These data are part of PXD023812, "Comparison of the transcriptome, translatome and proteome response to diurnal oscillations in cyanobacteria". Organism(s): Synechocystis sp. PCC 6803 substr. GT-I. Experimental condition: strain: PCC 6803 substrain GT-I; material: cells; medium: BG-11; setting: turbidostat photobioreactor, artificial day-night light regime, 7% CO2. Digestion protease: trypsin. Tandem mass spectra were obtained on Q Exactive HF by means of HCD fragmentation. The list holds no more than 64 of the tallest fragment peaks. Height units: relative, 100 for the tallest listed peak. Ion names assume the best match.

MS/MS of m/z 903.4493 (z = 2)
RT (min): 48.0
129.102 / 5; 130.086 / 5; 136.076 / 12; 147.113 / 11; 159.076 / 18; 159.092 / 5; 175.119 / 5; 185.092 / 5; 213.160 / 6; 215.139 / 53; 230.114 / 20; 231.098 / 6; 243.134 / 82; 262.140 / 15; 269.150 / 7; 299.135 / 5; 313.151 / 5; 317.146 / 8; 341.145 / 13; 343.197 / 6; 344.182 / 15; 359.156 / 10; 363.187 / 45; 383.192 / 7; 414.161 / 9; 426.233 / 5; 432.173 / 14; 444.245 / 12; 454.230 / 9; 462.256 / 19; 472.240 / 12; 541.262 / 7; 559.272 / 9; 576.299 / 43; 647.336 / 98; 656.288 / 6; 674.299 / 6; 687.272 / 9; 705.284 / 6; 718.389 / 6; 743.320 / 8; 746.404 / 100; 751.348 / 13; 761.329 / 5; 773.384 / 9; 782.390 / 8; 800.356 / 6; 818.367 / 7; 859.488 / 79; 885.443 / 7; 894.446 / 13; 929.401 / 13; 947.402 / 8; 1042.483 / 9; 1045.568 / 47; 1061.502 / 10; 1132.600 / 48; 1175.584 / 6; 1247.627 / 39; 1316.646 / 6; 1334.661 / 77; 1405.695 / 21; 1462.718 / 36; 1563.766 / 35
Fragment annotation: 147.113 y1, 262.140 y2, 363.187 y3, 462.256 y4, 576.299 y5, 647.336 y6, 746.404 y7, 859.488 y8, 1045.568 y9, 1132.600 y10, 1247.627 y11, 1334.661 y12, 1405.695 y13, 1462.718 y14, 1563.766 y15, 782.390 y15++, 243.134 b2, 344.182 b3, 472.240 b5, 559.272 b6, 674.299 b7, 761.329 b8, 947.402 b9, 129.102 y1-H2O, 130.086 y1-NH3, 444.245 y4-H2O, 1316.646 y12-H2O, 773.384 y15-H2O++, 383.192 b4-H2O, 454.230 b5-H2O, 541.262 b6-H2O, 656.288 b7-H2O, 743.320 b8-H2O, 929.401 b9-H2O, 1042.483 b10-H2O, 215.139 a2, 894.446 prec-H2O++, 159.076 TG internal, 213.160 IV internal, 230.114 TGA internal, 231.098 ET internal, 317.146 TGAS internal, 359.156 ETGA internal, 159.092 Imm-W
Peptide: LETGASDSWIVANVTDK
How sure: high, 99%
Calculated monoisotopic mass: 1804.8843 Da
Intensity explained: 87%
Backbone bonds with an ion: 15 of 16
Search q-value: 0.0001
Protein match: Sll2002 protein (sll2002, P73680)
Protein positions: 231-247
Taxon: Synechocystis sp.